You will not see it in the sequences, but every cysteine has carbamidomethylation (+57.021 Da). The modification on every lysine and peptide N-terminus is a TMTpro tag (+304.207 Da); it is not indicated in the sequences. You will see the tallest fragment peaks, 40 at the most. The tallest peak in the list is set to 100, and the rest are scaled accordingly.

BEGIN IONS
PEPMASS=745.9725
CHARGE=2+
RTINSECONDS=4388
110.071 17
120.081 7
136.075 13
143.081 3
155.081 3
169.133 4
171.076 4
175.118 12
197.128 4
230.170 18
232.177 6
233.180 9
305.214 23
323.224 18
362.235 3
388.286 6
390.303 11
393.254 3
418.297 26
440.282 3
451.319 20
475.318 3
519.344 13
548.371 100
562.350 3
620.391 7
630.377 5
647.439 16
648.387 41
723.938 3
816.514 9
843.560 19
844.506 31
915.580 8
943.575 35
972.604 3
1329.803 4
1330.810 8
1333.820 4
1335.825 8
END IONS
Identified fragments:
451.319,y1 +K
548.371,y2 +P
647.439,y3 +V
843.560,y5 +PV
972.604,y6 +E
418.297,b1 +L
519.344,b2 +T
648.387,b3 +E
844.506,b5 +PV
943.575,b6 +V
630.377,b3-H2O
390.303,a1
620.391,a3
816.514,a5
915.580,a6
169.133,int. PV-CO
197.128,int. PV
305.214,tag ion
Putative IDs:
1) LTEPVVPK (secure, 99%)
Modifications: only the fixed ones; Intensity explained: 71%; Backbone bonds with an ion: 6 of 7; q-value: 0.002; Protein: Lysosomal acid phosphatase (ACP2, P11117); Organism: Homo sapiens; Neutral mass: 1489.930 Da

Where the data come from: This sample is of Homo sapiens origin. Cleavage enzyme: trypsin. Run on Orbitrap Exploris 480, fragmented with HCD.